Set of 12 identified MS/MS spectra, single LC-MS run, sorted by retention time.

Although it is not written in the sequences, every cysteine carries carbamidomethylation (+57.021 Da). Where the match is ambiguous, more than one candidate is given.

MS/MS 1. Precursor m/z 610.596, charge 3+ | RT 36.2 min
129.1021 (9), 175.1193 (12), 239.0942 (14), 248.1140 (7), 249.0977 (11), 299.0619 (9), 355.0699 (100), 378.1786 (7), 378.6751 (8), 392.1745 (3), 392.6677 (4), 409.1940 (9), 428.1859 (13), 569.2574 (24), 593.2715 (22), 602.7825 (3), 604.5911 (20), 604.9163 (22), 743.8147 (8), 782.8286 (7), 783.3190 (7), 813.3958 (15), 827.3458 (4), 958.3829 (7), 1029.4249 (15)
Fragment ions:
175.1193	y1
248.1140	b2-H2O
249.0977	b2-NH3
392.1745	b6-H2O^2
392.6677	b6-NH3^2
428.1859	b7-NH3^2
569.2574	y4
604.5911	parent-H2O^3
604.9163	parent-NH3^3
782.8286	y12^2
827.3458	y6
958.3829	y7
1029.4249	y8
Assignment: QHHNFHAMEEPCHR
Confidence: strong
PTMs: only the fixed ones
Theoretical neutral mass: 1828.7634 Da

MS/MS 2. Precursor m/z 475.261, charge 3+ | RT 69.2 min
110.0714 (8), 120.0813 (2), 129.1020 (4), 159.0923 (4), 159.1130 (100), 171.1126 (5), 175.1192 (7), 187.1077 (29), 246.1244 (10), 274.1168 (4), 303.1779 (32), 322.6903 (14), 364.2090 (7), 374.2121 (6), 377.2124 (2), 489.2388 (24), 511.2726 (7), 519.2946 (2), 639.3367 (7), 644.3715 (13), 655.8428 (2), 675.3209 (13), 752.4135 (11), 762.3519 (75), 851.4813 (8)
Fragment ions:
110.0714	Imm-H
171.1126	b2
175.1192	y1
374.2121	y4
511.2726	y5
519.2946	y10^2
639.3367	y6
655.8428	y13^2
752.4135	y7
851.4813	y8
Assignment: LGTDSVVIQHGAAR
Confidence: very strong
PTMs: none
Theoretical neutral mass: 1422.7579 Da

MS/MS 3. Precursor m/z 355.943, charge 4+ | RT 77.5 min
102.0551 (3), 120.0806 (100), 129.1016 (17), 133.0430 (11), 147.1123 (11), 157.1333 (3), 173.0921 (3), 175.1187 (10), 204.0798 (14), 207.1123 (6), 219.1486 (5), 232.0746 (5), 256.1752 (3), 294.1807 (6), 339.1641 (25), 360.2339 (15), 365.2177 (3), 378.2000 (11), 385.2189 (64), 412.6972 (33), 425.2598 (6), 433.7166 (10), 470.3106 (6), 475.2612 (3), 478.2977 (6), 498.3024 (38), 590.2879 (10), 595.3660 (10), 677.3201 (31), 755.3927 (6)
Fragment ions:
102.0551	Imm-E
120.0806	b2-NH3^2
175.1187	y1
256.1752	b2
339.1641	y6^2
360.2339	y3
385.2189	b3
412.6972	y7^2
470.3106	a4
475.2612	y4
498.3024	b4
590.2879	y5
677.3201	y6
Assignment: RVEIVFSDDKGR
Confidence: very strong
PTMs: none
Theoretical neutral mass: 1419.7470 Da

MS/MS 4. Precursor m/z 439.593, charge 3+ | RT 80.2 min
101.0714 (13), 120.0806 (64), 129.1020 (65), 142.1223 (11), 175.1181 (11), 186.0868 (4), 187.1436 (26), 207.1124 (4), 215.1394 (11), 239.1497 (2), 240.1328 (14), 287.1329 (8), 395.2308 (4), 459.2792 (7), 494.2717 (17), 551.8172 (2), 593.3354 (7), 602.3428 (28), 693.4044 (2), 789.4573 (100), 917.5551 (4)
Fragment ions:
101.0714	Imm-Q
120.0806	Imm-F
175.1181	y1
186.0868	int. GQ
187.1436	a2
215.1394	b2
287.1329	int. TGQ
395.2308	y7^2
459.2792	y8^2
494.2717	y4
551.8172	y10^2
593.3354	y5
602.3428	y11^2
789.4573	y7
917.5551	y8
Assignment: ITGQKPVVTFAR
Confidence: very strong
PTMs: none
Theoretical neutral mass: 1315.7612 Da

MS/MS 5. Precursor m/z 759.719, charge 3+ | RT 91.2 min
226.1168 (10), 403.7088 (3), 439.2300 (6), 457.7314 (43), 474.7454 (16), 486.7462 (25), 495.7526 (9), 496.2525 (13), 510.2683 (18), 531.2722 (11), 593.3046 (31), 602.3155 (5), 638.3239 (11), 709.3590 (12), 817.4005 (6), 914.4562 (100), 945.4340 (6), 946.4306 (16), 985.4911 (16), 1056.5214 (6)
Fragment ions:
226.1168	int. PQ
439.2300	b5
457.7314	y10^2
496.2525	int. PQAQA
510.2683	b6
593.3046	int. PQAQAP
638.3239	b7
709.3590	b8
817.4005	y9
914.4562	y10
985.4911	y11
1056.5214	y12
Assignment: AAAPQAQAPAAATTAAPGAVDEAAGK
Confidence: strong
PTMs: none
Theoretical neutral mass: 2276.1397 Da

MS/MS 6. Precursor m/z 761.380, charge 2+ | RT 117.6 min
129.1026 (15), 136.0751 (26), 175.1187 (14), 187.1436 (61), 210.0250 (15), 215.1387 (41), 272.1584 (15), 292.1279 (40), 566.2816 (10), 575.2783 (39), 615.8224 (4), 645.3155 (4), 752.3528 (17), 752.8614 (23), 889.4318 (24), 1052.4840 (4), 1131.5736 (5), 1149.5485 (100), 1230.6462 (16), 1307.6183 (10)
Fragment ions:
136.0751	Imm-Y
175.1187	y1
187.1436	a2
215.1387	b2
272.1584	b3
566.2816	y11-H2O^2
575.2783	y11^2
645.3155	y13-H2O^2
752.8614	parent-NH3^2
889.4318	y9
1052.4840	y10
1149.5485	y11
1307.6183	y13
Assignment: TLGTPYTDADIAGAR
Confidence: strong
PTMs: none
Theoretical neutral mass: 1520.7471 Da

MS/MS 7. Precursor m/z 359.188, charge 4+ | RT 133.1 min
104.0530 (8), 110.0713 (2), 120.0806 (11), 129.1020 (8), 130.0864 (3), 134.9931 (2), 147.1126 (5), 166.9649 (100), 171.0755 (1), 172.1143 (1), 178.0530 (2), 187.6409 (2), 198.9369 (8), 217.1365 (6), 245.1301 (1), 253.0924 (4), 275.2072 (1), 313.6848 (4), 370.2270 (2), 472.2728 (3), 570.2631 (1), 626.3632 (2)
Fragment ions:
104.0530	Imm-M
110.0713	Imm-H
120.0806	Imm-F
129.1020	y1-H2O
130.0864	y1-NH3
147.1126	y1
187.6409	y3^2
217.1365	a2
245.1301	b2
275.2072	y2
313.6848	y5^2
370.2270	y6^2
472.2728	y8^2
626.3632	y5
Assignment: MLDMGFIHDVKK
Confidence: very strong
PTMs: none
Theoretical neutral mass: 1432.7207 Da

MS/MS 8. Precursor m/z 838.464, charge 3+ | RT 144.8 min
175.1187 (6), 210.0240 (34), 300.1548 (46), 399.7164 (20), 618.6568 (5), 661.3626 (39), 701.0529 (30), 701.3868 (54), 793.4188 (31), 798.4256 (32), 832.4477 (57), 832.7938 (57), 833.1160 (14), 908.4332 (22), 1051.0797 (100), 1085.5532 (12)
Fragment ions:
175.1187	y1
300.1548	b3
399.7164	y8^2
661.3626	y7
798.4256	y8
832.7938	parent-NH3^3
1051.0797	y20^2
Assignment: ELGLPVKLHAEQLSSLHGSSLAAR
Confidence: strong
PTMs: none
Theoretical neutral mass: 2512.3762 Da

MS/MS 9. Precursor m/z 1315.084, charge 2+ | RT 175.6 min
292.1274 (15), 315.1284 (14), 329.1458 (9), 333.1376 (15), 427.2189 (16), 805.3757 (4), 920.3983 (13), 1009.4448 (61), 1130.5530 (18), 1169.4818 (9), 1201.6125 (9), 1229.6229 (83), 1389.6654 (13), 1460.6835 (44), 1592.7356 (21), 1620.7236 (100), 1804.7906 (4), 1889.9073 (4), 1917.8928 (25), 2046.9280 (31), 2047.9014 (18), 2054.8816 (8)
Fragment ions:
292.1274	int. YQ
315.1284	y3-H2O
329.1458	b3
333.1376	y3
427.2189	int. PSIE
1009.4448	y9
1130.5530	b10
1169.4818	y10
1229.6229	b11
1389.6654	b12
1460.6835	b13
1592.7356	a14
1620.7236	b14
1804.7906	b16
1917.8928	b17
2046.9280	b18
2054.8816	y18
Assignment: VDNVFGDRNLVCACPSIESYQDA
Confidence: very strong
PTMs: only the fixed ones
Theoretical neutral mass: 2628.1585 Da

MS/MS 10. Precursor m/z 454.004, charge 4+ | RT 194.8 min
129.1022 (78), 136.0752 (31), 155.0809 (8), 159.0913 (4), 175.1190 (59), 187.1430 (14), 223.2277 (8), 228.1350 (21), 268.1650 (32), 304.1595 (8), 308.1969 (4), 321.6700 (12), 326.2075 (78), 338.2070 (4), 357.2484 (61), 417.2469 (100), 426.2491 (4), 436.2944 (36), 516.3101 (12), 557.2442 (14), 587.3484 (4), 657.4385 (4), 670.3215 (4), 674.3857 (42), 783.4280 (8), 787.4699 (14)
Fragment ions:
175.1190	y1
304.1595	y2
417.2469	y3
516.3101	y4
557.2442	b5
587.3484	y5
670.3215	b6
674.3857	y6
787.4699	y7
Assignment: GNRDNLIDKLSAVLER
Confidence: very strong
PTMs: none
Theoretical neutral mass: 1811.9854 Da

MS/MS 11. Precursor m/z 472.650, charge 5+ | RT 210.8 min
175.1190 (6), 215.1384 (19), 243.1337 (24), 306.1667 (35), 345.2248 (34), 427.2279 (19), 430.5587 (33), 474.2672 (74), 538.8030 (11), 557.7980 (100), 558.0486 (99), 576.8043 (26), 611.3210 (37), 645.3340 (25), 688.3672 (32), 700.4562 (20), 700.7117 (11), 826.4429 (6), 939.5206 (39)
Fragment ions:
175.1190	y1
215.1384	int. EL-CO
243.1337	int. EL
306.1667	y5^2
345.2248	y3
427.2279	y7^2
430.5587	y11^3
474.2672	y4
576.8043	y10^2
611.3210	y5
645.3340	y11^2
700.7117	y18^3
Assignment: MGAEAVRELLHAIDLEHEIGR
Confidence: strong
PTMs: none
Theoretical neutral mass: 2358.2114 Da

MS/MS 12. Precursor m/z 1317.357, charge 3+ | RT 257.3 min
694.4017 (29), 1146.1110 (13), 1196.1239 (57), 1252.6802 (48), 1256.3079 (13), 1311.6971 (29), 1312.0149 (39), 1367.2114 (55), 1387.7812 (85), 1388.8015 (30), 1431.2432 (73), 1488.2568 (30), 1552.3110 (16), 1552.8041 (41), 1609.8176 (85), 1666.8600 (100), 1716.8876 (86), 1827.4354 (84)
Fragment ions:
694.4017	y12^2
1196.1239	y22^2
1252.6802	y23^2
1311.6971	parent-NH3^3
1367.2114	y25^2
1387.7812	y12
1431.2432	y26^2
1552.3110	y28^2
1552.8041	y28^2+i
1609.8176	y29^2
1716.8876	y31^2
Assignment: LAIGYTLDELQNDITGGRTPASFEPSIDYVVTKLPR
Confidence: strong
PTMs: none
Theoretical neutral mass: 3949.0473 Da

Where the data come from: The sample was sourced from Pseudomonas putida KT2440. Recorded for this sample: strain: PaW85 (KT2440 isogenic); material: whole cells; genotype: truA deletion; medium: M9 glucose + casamino acids; time: mid-log phase. Digestion enzyme: trypsin. The spectra were recorded on LTQ Orbitrap XL.